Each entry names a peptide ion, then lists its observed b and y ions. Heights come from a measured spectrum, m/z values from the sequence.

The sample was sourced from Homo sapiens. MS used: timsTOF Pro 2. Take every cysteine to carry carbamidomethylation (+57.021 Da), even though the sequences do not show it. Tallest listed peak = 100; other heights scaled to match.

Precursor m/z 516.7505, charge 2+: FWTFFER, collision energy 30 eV
304.162	42	y2
334.155	23	b2
451.230	88	y3
582.271	25	b4
598.298	26	y4
699.346	100	y5
885.425	26	y6

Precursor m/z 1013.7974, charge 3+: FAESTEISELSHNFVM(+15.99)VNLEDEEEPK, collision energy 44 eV
219.113	70	b2
244.166	80	y2
348.155	100	b3
373.208	74	y3
435.187	70	b4
536.235	38	b5
551.749	61	y9²⁺
631.293	65	y5
665.278	74	b6
674.800	68	y11²⁺
723.331	14	b13²⁺
746.320	45	y6
778.362	39	b7
796.865	72	b14²⁺
797.869	75	y13²⁺
846.399	49	b15²⁺
875.363	93	y7
919.917	49	b16²⁺
966.936	72	y16²⁺
988.447	14	y8
1102.490	38	y9
1131.515	71	y19²⁺
1188.057	61	y20²⁺
1348.594	14	y11
1411.140	32	y24²⁺

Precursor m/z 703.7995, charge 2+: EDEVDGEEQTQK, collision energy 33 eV
245.077	37	b2
275.171	21	y2
374.119	94	b3
376.219	17	y3
473.188	52	b4
504.278	26	y4
588.215	30	b5
633.320	62	y5
645.236	19	b6
762.363	25	y6
774.279	5	b7
819.384	50	y7
934.411	100	y8
1033.480	43	y9
1162.522	6	y10
1260.486	5	b11

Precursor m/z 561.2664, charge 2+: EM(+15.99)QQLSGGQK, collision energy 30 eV
275.171	6	y2
277.085	11	b2
332.193	12	y3
389.214	24	y4
476.246	100	y5
533.202	17	b4
589.330	34	y6
717.389	15	y7
845.448	4	y8

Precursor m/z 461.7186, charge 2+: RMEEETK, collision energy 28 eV
248.160	40	y2
288.149	30	b2
417.191	22	b3
506.246	31	y4
546.234	41	b4
635.288	15	y5
675.277	100	b5
766.329	23	y6
776.324	34	b6

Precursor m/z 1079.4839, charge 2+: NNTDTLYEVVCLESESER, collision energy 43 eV
391.194	56	y3
607.268	73	y5
659.299	100	b6
736.311	19	y6
951.405	68	b8
1009.425	40	y8

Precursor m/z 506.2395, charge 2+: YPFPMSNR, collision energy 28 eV
261.123	31	b2
376.194	5	y3
408.192	9	b3
505.245	14	b4
507.234	36	y4
604.287	100	y5
751.356	25	y6
848.408	24	y7

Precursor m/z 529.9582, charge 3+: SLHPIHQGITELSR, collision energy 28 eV
303.166	57	y5²⁺
338.182	68	b3
407.222	25	b7²⁺
435.733	30	b8²⁺
452.248	31	y8²⁺
492.275	34	b9²⁺
504.278	17	y4
520.778	80	y9²⁺
548.319	35	b5
577.320	19	y10²⁺
605.325	52	y5
607.320	31	b11²⁺
625.846	100	y11²⁺
685.378	25	b6
694.376	19	y12²⁺
718.409	36	y6
775.431	17	y7
870.458	33	b8
903.489	30	y8
1250.685	16	y11